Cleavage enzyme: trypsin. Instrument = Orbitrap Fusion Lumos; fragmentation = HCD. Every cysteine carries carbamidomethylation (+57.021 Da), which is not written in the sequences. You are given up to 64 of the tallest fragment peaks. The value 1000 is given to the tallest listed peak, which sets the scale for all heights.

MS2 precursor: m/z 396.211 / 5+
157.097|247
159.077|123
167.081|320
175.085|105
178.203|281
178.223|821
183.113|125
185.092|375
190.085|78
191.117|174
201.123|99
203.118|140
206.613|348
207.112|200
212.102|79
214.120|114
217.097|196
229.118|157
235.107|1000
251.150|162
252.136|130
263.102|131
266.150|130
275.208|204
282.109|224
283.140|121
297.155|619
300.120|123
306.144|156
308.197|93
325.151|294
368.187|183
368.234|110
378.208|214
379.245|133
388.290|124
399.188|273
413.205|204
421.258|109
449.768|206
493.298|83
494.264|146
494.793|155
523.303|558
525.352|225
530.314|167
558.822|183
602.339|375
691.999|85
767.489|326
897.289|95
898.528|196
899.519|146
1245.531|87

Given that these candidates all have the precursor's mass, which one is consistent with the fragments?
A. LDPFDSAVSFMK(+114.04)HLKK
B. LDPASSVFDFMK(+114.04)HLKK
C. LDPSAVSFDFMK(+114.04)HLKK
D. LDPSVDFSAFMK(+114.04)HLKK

D fits best. Ion types: b and y; matched: 9 for A, 8 for B, 9 for C and 11 for D.

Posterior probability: 0.99
Labelled peaks: 275.208 y2 | 388.290 y3 | 525.352 y4 | 767.489 y5 | 898.528 y6 | 449.768 y6(2+) | 523.303 y7(2+) | 558.822 y8(2+) | 602.339 y9(2+) | 229.118 b2 | 413.205 b4 | 494.264 b5-18 | 201.123 a2 | 282.109 DPS-18 internal | 300.120 DPS internal | 306.144 FSA internal | 379.245 HLK internal | 399.188 DPSV internal